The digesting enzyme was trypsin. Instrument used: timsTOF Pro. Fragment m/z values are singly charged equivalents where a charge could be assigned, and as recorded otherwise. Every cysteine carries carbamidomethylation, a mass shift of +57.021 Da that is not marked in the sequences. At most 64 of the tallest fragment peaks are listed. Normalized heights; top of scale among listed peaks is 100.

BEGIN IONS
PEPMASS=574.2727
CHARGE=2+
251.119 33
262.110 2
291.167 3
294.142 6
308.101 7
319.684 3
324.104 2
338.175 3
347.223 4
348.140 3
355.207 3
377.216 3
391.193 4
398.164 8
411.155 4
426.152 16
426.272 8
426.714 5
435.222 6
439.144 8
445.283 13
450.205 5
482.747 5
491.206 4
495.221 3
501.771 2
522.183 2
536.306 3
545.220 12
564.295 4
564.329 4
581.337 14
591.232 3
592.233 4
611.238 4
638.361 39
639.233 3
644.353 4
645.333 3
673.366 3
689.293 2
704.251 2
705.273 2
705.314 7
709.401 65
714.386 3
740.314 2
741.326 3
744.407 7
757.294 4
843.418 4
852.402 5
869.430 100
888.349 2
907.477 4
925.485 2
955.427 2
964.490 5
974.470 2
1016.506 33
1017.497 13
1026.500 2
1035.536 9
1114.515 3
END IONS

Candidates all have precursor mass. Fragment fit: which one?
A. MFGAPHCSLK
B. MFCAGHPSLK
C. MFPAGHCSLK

The peptide is MFCAGHPSLK (B). In terms of matched b and y ions, the counts are 5 for A, 12 for B and 5 for C.

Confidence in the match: secure
Peak annotations: 347.223 y3 | 581.337 y5 | 638.361 y6 | 319.684 y6²⁺ | 709.401 y7 | 355.207 y7²⁺ | 869.430 y8 | 435.222 y8²⁺ | 1016.506 y9 | 439.144 b3 | 704.251 b6 | 888.349 b8 | 426.272 y4-H2O | 852.402 y8-NH3 | 251.119 a2 | 411.155 a3 | 426.152 CAGH internal